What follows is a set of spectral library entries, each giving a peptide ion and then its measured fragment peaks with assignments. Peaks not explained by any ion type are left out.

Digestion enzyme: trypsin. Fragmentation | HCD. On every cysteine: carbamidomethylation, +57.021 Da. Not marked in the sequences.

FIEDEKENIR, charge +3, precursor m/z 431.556
mz: 175.120, int: 530 y1
mz: 233.164, int: 999 a2
mz: 385.715, int: 380 y6-H2O 2+
mz: 394.722, int: 366 y6 2+
mz: 507.746, int: 871 y8-H2O 2+
mz: 516.749, int: 340 y8 2+
mz: 531.289, int: 606 y4
mz: 659.388, int: 530 y5
Chance of being right: 0.99

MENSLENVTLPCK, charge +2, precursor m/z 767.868
mz: 173.129, int: 197 SL-CO internal
mz: 183.114, int: 70 SL-H2O internal
mz: 201.124, int: 177 SL internal
mz: 202.083, int: 66 NS internal
mz: 233.096, int: 208 a2
mz: 258.091, int: 184 PC internal
mz: 261.091, int: 267 b2
mz: 307.146, int: 128 y2
mz: 331.124, int: 52 ENS internal
mz: 375.134, int: 101 b3
mz: 386.189, int: 48 y3-H2O
mz: 404.198, int: 999 y3
mz: 444.150, int: 55 b4-H2O
mz: 462.167, int: 72 b4
mz: 517.280, int: 168 y4
mz: 618.329, int: 140 y5
mz: 801.300, int: 39 b7-NH3
mz: 831.441, int: 136 y7
mz: 942.471, int: 40 y8-H2O
mz: 960.489, int: 208 y8
mz: 1073.566, int: 70 y9
mz: 1160.583, int: 85 y10
mz: 1274.637, int: 84 y11
Chance of being right: 0.99

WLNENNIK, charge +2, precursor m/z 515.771
mz: 129.103, int: 739 y1-H2O
mz: 130.086, int: 359 y1-NH3
mz: 147.113, int: 607 y1
mz: 159.092, int: 999 immonium W
mz: 260.199, int: 158 y2
mz: 272.175, int: 383 a2
mz: 472.182, int: 146 NENN internal
mz: 617.331, int: 109 y5
mz: 714.349, int: 102 y6-NH3
mz: 731.371, int: 536 y6
mz: 844.453, int: 307 y7
Chance of being right: 0.98